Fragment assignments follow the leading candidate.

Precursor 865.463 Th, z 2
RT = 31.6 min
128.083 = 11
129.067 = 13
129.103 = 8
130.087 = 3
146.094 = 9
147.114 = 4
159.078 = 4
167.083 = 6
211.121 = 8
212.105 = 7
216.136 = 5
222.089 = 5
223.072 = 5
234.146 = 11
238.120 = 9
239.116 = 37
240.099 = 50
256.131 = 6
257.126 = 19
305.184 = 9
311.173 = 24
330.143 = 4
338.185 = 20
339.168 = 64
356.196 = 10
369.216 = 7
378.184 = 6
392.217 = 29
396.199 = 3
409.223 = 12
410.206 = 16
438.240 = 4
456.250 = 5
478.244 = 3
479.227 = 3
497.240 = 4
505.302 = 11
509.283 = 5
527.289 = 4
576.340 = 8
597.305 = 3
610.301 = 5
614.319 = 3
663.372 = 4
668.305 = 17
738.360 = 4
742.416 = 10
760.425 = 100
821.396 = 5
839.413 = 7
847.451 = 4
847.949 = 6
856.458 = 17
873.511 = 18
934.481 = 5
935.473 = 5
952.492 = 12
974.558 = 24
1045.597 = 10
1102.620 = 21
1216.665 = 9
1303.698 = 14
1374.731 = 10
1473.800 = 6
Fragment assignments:
- 760.425: y8
- 339.168: b3-NH3
- 240.099: b2-NH3
- 239.116: b2-H2O
- 392.217: y4
- 974.558: y10
- 1102.620: y12
- 338.185: b3-H2O
- 257.126: b2
- 873.511: y9
- 668.305: b7-NH3
- 856.458: p-H2O 2+
- 410.206: b4-NH3
- 1303.698: y14
- 129.067: internal GA
- 409.223: b4-H2O
- 952.492: b10-H2O
- 505.302: y5
- 234.146: y2
- 742.416: y8-H2O
- 356.196: b3
- 1374.731: y15
- 1045.597: y11
- 238.120: internal PSA-H2O
- 1216.665: y13
- 305.184: y3
- 576.340: y6
- 129.103: y1-H2O
- 839.413: b9-H2O
- 369.216: internal LPSA
- 256.131: internal PSA
- 1473.800: y16
- 456.250: internal PSALS
- 216.136: y2-H2O
- 610.301: b6-H2O
- 147.114: y1
- 738.360: b8-H2O
- 663.372: y7
- 330.143: internal ASNG
- 527.289: internal PSALSA
- 159.078: internal AS
- 497.240: b5-NH3
- 130.087: y1-NH3
Putative IDs:
#1 QQVASNGATLPSALSASK (0.99)
Modifications: none | Formula: C72H124N22O27 | Monoisotopic mass: 1728.9006 Da | Explained intensity: 83% | Protein match: BAR/IMD domain-containing adapter protein 2 (BAIAP2, Q9UQB8) | Neutral mass: 1728.911 Da

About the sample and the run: The sample was obtained from Homo sapiens. How were the ions fragmented? By HCD.